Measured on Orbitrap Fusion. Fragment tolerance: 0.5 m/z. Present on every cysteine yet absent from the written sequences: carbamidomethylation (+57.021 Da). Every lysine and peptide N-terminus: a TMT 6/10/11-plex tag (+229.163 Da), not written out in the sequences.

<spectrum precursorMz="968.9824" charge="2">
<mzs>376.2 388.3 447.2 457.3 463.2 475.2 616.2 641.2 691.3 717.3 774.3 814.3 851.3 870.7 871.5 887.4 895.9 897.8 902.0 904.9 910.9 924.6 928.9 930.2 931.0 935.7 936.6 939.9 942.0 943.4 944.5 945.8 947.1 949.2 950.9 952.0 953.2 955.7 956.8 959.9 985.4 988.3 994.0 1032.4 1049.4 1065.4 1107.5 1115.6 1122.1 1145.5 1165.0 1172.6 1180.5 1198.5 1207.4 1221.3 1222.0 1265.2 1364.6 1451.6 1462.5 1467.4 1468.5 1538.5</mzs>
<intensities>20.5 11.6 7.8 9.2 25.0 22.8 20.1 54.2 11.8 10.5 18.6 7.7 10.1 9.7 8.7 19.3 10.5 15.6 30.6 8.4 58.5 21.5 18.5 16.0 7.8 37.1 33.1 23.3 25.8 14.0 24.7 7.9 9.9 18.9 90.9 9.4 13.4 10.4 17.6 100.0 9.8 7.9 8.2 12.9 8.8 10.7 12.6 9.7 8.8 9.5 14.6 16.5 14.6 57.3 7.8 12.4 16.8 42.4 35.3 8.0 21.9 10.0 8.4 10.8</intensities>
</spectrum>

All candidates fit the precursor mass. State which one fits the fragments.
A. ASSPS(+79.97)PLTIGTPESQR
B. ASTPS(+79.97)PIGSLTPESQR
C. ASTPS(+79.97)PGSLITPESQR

A, namely ASSPS(+79.97)PLTIGTPESQR.

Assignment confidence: 0.95
Fragment matches: 616.2 -> y5, 717.3 -> y6, 774.3 -> y7, 887.4 -> y8, 988.3 -> y9, 1198.5 -> y11, 1462.5 -> y13, 388.3 -> b2, 475.2 -> b3, 1364.6 -> y13-H3PO4, 1451.6 -> y14-H3PO4, 457.3 -> b3-H2O, 641.2 -> b5-H3PO4, 1032.4 -> b8-H2O, 1065.4 -> b9-H3PO4, 1145.5 -> b9-H2O, 447.2 -> a3, 959.9 -> precursor-H2O 2+